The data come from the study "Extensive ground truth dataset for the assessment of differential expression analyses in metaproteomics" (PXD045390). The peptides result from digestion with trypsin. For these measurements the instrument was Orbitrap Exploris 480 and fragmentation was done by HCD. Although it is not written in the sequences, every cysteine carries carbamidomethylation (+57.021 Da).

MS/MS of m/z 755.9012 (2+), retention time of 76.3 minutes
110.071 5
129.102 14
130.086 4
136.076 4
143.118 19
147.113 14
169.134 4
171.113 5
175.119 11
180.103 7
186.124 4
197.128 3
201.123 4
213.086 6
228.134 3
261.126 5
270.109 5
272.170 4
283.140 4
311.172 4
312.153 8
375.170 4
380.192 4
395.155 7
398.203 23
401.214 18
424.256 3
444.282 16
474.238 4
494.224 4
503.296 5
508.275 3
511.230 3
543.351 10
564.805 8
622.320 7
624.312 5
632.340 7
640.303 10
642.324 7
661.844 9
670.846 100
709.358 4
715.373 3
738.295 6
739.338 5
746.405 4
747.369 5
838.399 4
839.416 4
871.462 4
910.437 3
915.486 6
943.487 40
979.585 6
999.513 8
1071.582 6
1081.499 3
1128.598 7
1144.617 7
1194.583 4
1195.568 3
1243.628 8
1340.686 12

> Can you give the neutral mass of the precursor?
Using (m/z − 1.00728) × 2, the mass is 1509.788 Da.

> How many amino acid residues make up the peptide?
The peptide is 14 residues long.

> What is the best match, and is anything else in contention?
* GIPN[Deamidated]GKPVDEWGIK (0.99)

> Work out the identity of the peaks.
129.10 -> y1-H2O+, 130.09 -> y1-NH3+, 143.12 -> a2+, 147.11 -> y1+, 169.13 -> PV-CO internal, 171.11 -> b2+, 186.12 -> GK internal, 197.13 -> PV internal, 213.09 -> PN[Deamidated] internal, 270.11 -> PN[Deamidated]G internal, 312.15 -> PVD internal, 398.20 -> PN[Deamidated]GK internal, 503.30 -> y4+, 564.81 -> y10++, 622.32 -> y11++, 632.34 -> y5+, 661.84 -> y12-H2O++, 670.85 -> y12++, 747.37 -> y6+, 943.49 -> y8+, 1071.58 -> y9+, 1128.60 -> y10+, 1194.58 -> b11+, 1243.63 -> y11+, 1340.69 -> y12+

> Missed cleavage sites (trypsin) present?
Count: 0.

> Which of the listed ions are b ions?
b2 and b11.

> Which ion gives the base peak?
The ion at m/z 670.846 is y12++, corresponding to the last 12 residues (PNGKPVDEWGIK), charge 2+.